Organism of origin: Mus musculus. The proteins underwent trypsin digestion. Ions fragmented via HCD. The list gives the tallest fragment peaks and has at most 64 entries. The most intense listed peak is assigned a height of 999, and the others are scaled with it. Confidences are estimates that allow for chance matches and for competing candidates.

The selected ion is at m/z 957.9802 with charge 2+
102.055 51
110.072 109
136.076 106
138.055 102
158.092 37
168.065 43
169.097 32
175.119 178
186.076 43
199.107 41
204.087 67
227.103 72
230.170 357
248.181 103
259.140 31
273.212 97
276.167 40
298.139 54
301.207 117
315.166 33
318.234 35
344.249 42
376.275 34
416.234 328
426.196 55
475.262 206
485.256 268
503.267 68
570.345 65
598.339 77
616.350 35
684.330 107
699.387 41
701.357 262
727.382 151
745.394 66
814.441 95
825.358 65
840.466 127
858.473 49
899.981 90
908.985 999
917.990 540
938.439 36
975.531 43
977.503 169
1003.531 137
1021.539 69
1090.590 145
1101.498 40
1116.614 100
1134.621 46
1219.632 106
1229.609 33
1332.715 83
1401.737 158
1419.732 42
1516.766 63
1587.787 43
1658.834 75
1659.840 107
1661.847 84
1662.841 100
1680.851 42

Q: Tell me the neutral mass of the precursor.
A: (m/z − 1.00728) × 2 = 1913.946 Da.

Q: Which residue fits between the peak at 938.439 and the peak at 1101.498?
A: The observed gap, 163.059, agrees with the residue mass of tyrosine (Y), 163.063.

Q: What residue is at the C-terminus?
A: Arginine, symbol R.

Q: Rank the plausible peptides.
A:
1) (tmt)-ADS(ph)IEIYIPEAQTR, confident, 99%

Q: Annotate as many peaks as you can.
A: 102.055 [Imm-E]; 136.076 [Imm-Y]; 158.092 [y1-NH3]; 175.119 [y1]; 199.107 [PE-CO internal]; 227.103 [PE internal]; 230.170 [intact tag]; 259.140 [y2-NH3]; 273.212 [a1]; 276.167 [y2]; 298.139 [PEA internal]; 301.207 [b1]; 416.234 [b2]; 426.196 [PEAQ internal]; 475.262 [y4]; 485.256 [b3-H3PO4]; 598.339 [b4-H3PO4]; 684.330 [y6-NH3]; 701.357 [y6]; 727.382 [b5-H3PO4]; 814.441 [y7]; 825.358 [b5]; 840.466 [b6-H3PO4]; 908.985 [precursor-H3PO4^2+]; 938.439 [b6]; 977.503 [y8]; 1003.531 [b7-H3PO4]; 1090.590 [y9]; 1101.498 [b7]; 1116.614 [b8-H3PO4]; 1219.632 [y10]; 1332.715 [y11]; 1401.737 [y12-H3PO4]; 1516.766 [y13-H3PO4]